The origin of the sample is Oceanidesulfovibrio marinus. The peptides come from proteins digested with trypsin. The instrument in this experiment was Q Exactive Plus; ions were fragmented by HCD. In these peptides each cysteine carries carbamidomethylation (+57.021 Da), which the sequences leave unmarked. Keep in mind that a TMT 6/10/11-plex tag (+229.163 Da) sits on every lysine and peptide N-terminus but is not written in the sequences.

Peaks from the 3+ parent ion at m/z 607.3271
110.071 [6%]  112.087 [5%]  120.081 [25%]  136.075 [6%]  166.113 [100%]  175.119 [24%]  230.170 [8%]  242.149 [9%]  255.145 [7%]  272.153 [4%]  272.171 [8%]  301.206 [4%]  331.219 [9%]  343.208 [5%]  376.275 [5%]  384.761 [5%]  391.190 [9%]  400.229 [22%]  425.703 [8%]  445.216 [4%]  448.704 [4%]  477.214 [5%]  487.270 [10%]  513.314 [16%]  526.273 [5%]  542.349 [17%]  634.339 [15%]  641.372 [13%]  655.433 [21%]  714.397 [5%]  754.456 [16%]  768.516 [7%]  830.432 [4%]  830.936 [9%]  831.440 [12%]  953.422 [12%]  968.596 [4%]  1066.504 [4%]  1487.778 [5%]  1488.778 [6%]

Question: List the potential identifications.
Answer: GAEFM(ox)DGILQIGAPR, confident

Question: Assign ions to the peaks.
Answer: 120.081 imm F, 175.119 y1, 400.229 y4, 754.456 y7, 513.314 y5, 634.339 b4, 641.372 y6, 953.422 b7, 487.270 b3, 242.149 int IGA, 272.171 y2, 230.170 whole tag, 255.145 y2-NH3, 343.208 y3, 112.087 imm R-NH3, 1066.504 b8

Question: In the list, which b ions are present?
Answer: b3, b4, b7 and b8.